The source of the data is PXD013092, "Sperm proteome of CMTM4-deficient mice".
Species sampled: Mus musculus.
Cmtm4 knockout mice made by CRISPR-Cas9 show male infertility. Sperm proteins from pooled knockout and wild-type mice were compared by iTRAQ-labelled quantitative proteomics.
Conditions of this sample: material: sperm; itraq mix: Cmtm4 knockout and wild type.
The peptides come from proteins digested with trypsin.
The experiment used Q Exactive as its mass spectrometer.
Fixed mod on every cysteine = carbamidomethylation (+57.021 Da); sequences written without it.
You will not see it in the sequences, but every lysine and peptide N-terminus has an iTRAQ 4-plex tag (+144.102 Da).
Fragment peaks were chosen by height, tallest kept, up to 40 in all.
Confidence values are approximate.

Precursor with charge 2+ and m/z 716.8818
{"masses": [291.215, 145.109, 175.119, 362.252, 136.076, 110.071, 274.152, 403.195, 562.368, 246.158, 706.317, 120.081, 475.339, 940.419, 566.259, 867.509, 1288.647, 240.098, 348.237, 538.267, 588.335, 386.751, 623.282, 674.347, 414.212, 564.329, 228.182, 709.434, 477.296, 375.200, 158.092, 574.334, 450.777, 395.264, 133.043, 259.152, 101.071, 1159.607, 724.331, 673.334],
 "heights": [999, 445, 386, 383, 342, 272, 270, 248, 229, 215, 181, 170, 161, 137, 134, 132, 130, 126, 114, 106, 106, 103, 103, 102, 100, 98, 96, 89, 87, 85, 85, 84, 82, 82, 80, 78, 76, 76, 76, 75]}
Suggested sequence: EEYGTFSLAK - 99%
Mods: only the fixed ones; Share of listed intensity explained: 66%; Protein: Protein O-mannosyl-transferase TMEM260 (Tmem260, Q8BMD6); Residues the ladder does not order: none
Peak assignments:
y1: 291.22
y2: 362.25
y3: 475.34
y4: 562.37
y5: 709.43
y7: 867.51
y9: 1159.61
b1: 274.15
b2: 403.20
b3: 566.26
b4: 623.28
b5: 724.33
b5-H2O: 706.32
b7-H2O: 940.42
a1: 246.16
a2: 375.20
a3: 538.27
imm. F: 120.08
imm. Y: 136.08
intact tag: 145.11